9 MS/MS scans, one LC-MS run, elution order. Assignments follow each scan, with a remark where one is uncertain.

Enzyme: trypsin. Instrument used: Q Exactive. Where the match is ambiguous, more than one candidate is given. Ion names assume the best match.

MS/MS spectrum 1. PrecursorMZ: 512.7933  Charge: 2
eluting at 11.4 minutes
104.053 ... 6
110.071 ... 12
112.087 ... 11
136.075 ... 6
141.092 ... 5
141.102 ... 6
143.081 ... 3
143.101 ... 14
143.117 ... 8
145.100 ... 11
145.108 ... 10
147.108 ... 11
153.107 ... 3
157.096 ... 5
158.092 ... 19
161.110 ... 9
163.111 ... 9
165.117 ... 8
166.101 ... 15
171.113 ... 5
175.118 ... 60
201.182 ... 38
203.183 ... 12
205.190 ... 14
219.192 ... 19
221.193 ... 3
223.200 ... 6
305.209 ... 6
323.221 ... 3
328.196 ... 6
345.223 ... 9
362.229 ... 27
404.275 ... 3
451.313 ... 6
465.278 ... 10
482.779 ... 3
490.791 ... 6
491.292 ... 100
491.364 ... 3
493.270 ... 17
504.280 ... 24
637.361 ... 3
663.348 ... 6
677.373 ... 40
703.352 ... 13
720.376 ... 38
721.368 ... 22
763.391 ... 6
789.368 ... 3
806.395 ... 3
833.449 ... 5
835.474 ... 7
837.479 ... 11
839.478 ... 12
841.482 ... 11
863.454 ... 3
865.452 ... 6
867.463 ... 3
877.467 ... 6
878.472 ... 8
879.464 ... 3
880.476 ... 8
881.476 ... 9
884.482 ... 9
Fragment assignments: nothing assigned
Match: unidentified

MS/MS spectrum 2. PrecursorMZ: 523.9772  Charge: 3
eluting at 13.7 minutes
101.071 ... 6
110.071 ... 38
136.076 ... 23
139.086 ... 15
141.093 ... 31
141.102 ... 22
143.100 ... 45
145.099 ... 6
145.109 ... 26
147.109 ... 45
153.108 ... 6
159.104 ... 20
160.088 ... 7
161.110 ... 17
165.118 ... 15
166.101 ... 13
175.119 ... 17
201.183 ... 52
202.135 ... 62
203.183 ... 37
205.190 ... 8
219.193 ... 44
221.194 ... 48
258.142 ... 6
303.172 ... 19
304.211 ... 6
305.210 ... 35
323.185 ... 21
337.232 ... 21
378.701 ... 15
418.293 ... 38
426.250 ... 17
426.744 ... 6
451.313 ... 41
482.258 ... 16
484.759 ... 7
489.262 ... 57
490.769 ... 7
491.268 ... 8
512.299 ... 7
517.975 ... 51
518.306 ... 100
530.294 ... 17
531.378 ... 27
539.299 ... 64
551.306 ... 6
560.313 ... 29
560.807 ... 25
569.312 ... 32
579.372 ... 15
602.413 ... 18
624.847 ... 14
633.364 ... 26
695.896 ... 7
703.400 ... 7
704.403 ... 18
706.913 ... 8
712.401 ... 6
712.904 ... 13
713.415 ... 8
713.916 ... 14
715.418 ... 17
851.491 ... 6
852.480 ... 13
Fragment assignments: nothing assigned
Match: none found

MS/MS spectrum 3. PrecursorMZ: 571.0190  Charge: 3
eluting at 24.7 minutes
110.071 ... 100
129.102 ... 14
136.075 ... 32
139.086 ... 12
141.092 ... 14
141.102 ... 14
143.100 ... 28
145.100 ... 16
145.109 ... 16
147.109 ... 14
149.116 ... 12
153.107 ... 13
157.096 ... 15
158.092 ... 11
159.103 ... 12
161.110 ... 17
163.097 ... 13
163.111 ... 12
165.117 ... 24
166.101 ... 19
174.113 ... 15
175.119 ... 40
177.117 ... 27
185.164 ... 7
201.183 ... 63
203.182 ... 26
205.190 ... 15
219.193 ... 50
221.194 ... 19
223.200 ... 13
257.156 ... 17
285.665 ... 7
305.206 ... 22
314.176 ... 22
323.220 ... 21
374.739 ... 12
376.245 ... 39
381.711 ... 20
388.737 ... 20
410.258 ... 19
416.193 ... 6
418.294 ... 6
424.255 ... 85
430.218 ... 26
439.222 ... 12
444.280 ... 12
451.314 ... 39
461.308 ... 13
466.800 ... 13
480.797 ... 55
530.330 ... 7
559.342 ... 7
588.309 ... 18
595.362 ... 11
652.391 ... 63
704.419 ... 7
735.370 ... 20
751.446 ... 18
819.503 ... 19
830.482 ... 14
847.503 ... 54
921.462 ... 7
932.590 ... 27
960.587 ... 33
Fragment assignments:
  451.314 y1
  595.362 y3
  376.245 b1
  847.503 b5
  960.587 b6
  830.482 b5-NH3
Match: [iTRAQ8plex]-AFVPQLRSGK[iTRAQ8plex]
Confidence: 50%
Next best: anything else (prob. 50%)

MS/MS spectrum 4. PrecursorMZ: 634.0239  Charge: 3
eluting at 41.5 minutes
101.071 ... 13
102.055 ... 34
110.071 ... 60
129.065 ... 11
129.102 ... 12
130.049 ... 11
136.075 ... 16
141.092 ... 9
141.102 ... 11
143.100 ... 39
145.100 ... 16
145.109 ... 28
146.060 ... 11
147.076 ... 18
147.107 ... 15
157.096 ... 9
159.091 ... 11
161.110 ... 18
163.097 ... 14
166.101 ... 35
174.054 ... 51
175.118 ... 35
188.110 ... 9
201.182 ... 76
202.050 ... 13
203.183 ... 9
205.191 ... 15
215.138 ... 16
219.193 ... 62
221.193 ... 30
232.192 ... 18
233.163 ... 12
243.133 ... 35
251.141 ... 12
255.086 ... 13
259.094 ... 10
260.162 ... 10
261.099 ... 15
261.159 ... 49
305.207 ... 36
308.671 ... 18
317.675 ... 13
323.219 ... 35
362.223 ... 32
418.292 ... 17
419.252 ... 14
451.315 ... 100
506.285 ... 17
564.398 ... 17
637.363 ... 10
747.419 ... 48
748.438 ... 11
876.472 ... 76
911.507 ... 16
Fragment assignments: nothing assigned
Match: none found

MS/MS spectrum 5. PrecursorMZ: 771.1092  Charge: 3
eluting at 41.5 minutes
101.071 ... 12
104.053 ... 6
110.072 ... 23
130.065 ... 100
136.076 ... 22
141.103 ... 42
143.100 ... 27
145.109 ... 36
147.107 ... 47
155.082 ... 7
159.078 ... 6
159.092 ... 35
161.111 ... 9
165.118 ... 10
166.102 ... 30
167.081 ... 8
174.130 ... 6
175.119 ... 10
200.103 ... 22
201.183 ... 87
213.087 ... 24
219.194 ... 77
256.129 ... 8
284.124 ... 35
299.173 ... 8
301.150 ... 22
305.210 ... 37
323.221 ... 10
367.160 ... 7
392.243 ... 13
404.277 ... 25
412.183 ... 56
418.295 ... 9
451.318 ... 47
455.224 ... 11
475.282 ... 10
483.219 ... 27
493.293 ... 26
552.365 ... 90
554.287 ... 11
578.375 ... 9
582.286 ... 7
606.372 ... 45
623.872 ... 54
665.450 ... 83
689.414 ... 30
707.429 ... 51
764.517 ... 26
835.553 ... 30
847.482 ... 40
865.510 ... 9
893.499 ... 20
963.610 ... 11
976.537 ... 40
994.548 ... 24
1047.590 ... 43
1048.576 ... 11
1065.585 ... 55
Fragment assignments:
  451.318 y1
  552.365 y2
  665.450 y3
  764.517 y4
  835.553 y5
  623.872 y9²⁺
  392.243 b1
  493.293 b2
  606.372 b3
  707.429 b4
  893.499 b5
  994.548 b6
  1065.585 b7
  475.282 b2-H2O
  689.414 b4-H2O
  976.537 b6-H2O
  578.375 a3
  865.510 a5
  412.183 int. ANPE
  159.092 W immonium
  305.210 tag ion
Match: [iTRAQ8plex]-STLTWTAANPEAVITK[iTRAQ8plex]
Confidence: 95%
Next best: none found
Bonds covered: 12 of 15

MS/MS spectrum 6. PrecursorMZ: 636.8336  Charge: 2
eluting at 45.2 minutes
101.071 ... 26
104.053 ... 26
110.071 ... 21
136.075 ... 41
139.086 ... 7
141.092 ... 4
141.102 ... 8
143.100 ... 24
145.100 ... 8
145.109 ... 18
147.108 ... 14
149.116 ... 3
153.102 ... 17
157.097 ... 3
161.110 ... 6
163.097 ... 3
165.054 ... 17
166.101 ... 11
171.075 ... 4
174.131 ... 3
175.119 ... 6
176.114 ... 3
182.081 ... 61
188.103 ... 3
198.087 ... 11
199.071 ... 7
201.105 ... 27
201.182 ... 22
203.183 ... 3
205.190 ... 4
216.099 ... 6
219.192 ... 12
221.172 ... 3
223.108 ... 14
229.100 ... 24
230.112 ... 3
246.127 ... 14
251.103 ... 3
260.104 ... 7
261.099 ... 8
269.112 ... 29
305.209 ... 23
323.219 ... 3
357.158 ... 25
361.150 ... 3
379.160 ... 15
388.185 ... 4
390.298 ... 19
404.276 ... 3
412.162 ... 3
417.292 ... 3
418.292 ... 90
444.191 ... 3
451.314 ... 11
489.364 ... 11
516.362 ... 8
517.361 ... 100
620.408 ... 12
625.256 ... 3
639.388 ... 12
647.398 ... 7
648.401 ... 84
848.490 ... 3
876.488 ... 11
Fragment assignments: nothing assigned
Match: unknown

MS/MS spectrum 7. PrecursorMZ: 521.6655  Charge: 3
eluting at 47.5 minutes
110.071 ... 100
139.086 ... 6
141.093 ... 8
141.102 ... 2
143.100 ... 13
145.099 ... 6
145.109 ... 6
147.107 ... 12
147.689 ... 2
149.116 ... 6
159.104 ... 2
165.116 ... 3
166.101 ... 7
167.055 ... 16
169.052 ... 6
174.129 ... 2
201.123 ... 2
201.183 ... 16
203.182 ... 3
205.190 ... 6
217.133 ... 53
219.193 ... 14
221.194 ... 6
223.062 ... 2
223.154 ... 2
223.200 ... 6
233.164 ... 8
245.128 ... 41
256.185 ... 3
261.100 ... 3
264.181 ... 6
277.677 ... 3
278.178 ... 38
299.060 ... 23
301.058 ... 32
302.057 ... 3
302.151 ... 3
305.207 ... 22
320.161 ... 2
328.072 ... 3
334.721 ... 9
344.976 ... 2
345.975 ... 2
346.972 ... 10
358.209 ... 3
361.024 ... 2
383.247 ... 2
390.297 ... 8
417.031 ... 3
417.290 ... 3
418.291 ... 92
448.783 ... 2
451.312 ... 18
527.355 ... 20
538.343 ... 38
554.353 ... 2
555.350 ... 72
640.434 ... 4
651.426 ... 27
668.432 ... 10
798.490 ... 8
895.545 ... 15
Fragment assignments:
  451.312 y1
  538.343 y2
  651.426 y3
  798.490 y4
  895.545 y5
  418.291 b1
  555.350 b2
  278.178 b2²⁺
  668.432 b3
  334.721 b3²⁺
  383.247 b4²⁺
  390.297 a1
  527.355 a2
  640.434 a3
  201.123 int. IS
  217.133 int. PF-CO
  245.128 int. PF
  358.209 int. IPF
  110.071 H immonium
  305.207 tag ion
Match: [iTRAQ8plex]-IHIPFISK[iTRAQ8plex]
Confidence: 95%
Next best: none found
Bonds covered: 7 of 7

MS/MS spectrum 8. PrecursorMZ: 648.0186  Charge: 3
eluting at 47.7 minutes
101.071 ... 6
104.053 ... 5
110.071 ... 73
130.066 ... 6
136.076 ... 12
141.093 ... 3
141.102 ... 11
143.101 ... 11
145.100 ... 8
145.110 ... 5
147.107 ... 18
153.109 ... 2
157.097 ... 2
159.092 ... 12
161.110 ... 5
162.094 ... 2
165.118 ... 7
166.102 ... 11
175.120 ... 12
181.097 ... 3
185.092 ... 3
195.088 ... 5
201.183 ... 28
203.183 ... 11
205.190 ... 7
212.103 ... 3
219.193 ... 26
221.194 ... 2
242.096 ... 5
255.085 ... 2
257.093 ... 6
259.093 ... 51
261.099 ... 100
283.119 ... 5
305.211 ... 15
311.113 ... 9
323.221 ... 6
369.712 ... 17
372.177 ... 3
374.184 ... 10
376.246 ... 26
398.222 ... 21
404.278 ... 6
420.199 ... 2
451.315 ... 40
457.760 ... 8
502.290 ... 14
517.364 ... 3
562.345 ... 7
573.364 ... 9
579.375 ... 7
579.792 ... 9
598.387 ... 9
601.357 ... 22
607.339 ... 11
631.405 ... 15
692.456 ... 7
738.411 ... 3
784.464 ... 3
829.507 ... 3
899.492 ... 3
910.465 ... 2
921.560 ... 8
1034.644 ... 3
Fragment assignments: nothing assigned
Match: no reliable match

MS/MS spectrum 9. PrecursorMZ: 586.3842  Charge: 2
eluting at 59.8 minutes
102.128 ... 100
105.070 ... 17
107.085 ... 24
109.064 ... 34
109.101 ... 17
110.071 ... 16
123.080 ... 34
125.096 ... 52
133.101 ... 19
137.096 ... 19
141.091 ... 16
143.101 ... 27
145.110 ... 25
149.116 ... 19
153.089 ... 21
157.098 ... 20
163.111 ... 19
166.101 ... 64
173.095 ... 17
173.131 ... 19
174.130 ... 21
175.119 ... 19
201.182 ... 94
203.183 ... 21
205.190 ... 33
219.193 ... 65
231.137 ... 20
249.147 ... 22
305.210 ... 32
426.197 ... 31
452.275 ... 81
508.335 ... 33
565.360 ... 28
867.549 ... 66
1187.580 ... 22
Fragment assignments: nothing assigned
Match: no confident match